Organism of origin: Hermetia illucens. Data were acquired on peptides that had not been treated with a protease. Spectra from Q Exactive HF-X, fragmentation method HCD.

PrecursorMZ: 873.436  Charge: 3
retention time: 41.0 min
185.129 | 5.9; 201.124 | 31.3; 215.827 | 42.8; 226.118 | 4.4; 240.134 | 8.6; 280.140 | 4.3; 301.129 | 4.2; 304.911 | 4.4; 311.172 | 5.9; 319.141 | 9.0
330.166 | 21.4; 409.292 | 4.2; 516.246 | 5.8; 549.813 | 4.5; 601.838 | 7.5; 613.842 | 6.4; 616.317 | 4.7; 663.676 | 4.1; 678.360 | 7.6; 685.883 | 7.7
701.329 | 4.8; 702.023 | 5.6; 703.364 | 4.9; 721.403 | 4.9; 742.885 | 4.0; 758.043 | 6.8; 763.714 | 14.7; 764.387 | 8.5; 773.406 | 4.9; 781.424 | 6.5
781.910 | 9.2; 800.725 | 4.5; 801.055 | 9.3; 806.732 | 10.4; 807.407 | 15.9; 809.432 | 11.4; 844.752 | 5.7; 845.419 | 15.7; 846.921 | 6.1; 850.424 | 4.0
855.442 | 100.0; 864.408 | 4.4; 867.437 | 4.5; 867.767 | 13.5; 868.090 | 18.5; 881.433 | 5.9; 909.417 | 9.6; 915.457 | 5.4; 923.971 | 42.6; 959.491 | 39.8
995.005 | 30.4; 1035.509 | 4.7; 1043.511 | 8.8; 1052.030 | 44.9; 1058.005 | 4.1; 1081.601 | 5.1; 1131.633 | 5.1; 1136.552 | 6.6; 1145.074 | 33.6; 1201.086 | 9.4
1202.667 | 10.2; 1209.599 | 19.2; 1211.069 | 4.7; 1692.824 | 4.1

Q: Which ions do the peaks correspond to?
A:
* 549.813 = y9++
* 613.842 = y10++
* 678.360 = y11++
* 742.885 = y12++
* 855.442 = y14++
* 923.971 = y15++
* 959.491 = y16++
* 995.005 = y17++
* 1052.030 = y18++
* 1145.074 = y19++
* 763.714 = y19+++
* 1209.599 = y20++
* 806.732 = y20+++
* 201.124 = b2
* 330.166 = b3
* 516.246 = b4
* 701.329 = b6
* 909.417 = b8
* 1081.601 = y9-NH3
* 846.921 = y14-NH3++
* 915.457 = y15-NH3++
* 1043.511 = y18-NH3++
* 1136.552 = y19-NH3++
* 1201.086 = y20-NH3++
* 881.433 = a8
* 867.437 = p-H2O+++
* 867.767 = p-NH3+++
* 226.118 = internal PQ
* 280.140 = internal AAH
* 301.129 = internal WN

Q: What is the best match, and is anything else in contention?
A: {"SLEWNAAHPQEEQPQGQPIRRF": 0.99}